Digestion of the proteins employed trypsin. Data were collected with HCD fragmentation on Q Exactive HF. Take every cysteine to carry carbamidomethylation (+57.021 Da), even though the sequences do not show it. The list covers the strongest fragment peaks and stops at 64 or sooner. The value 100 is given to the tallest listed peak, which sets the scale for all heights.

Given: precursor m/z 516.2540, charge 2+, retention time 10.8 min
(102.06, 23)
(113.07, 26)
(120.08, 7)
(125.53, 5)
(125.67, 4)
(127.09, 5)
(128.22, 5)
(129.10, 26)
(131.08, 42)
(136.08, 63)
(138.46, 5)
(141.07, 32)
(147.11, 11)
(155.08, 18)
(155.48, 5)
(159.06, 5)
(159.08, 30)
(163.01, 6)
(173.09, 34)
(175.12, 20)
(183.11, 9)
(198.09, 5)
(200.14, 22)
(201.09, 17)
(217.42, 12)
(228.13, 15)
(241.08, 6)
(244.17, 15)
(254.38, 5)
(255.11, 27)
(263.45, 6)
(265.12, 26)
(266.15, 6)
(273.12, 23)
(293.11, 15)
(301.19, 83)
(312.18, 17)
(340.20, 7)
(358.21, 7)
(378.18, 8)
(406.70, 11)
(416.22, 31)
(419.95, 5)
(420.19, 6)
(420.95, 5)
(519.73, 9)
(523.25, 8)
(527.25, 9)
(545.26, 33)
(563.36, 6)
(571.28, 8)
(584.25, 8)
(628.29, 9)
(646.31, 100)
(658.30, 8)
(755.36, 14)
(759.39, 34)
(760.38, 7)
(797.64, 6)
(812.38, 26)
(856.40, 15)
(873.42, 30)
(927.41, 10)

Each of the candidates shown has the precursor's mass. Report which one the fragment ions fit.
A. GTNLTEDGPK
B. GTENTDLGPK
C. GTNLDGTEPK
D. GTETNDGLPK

A
How many b and y ions does each candidate match? 10 for A, 5 for B, 7 for C and 4 for D.

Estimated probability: 99%
Fragment assignments: 646.31: y6+, 301.19: y3+, 131.08: a2+, 759.39: y7+, 545.26: y5+, 141.07: b2-H2O+, 416.22: y4+, 873.42: y8+, 159.08: b2+, 255.11: b3-H2O+, 129.10: y1-H2O+, 273.12: b3+, 102.06: E immonium, 200.14: int. NL-CO, 155.08: int. GP, 244.17: y2+, 856.40: y8-NH3+, 228.13: int. NL, 147.11: y1+, 527.25: y5-H2O+, 628.29: y6-H2O+, 127.09: int. GP-CO